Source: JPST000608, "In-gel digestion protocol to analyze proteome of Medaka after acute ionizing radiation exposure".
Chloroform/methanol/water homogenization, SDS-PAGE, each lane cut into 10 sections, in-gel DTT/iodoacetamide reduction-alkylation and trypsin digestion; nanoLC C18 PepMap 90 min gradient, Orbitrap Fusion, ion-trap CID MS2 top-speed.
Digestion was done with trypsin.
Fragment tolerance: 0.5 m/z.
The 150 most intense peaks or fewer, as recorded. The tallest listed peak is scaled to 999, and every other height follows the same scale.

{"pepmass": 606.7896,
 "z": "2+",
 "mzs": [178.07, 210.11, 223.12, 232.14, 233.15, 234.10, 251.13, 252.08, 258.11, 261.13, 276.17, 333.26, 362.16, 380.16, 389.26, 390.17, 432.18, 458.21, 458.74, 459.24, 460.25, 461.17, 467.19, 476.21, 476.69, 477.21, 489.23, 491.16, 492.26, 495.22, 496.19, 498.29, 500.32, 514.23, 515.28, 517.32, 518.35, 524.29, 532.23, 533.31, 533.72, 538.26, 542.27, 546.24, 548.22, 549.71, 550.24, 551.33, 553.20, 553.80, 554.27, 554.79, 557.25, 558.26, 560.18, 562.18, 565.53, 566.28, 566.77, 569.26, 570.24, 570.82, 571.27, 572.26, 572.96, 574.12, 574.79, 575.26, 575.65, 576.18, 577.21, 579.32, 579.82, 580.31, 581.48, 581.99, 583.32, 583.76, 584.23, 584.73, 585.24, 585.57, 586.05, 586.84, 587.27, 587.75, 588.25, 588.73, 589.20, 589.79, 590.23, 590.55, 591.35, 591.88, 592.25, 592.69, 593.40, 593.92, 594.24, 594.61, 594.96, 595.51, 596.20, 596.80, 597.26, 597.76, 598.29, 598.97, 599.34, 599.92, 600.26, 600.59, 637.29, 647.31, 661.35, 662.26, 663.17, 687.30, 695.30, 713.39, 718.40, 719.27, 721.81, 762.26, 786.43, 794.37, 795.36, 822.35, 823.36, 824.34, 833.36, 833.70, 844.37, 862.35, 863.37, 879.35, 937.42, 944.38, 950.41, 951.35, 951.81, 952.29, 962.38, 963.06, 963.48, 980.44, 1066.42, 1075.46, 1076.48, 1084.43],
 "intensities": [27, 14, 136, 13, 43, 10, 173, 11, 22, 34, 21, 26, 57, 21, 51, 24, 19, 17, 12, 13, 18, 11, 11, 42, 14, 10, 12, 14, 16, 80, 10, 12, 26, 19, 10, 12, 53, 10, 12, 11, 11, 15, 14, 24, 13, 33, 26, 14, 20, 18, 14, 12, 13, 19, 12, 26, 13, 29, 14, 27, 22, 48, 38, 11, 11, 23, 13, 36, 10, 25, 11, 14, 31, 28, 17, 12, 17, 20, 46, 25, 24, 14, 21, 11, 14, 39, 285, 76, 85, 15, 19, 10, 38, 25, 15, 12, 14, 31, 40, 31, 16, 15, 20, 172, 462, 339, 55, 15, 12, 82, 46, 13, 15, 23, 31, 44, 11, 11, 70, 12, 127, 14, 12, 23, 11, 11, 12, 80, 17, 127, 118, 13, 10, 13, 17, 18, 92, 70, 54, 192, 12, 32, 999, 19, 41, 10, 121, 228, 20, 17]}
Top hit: HIEDAEELEK
Reliability: 99%
Chemical formula: C51H81N13O21
Monoisotopic mass: 1211.5670 Da
Error: -1.9 ppm
Share of listed intensity explained: 45%
Bonds covered: 9 of 9
Order not fixed by the main ion series: none
Peak annotations:
- y2, 276.17
- y3, 389.26
- y4, 518.35
- y5, 647.31
- y6, 718.40
- y7, 833.36
- y8, 962.38
- y9, 1075.46
- b2, 251.13
- b3, 380.16
- b4, 495.22
- b5, 566.28
- b6, 695.30
- b7, 824.34
- b8, 937.42
- b9, 1066.42
- y2-H2O, 258.11
- y4-H2O, 500.32
- y8-H2O, 944.38
- b2-H2O, 233.15
- b3-H2O, 362.16
- a2, 223.12
- parent-H2O++, 597.76
- b4 isotope, 496.19
- y6 isotope, 719.27
- y9 isotope, 1076.48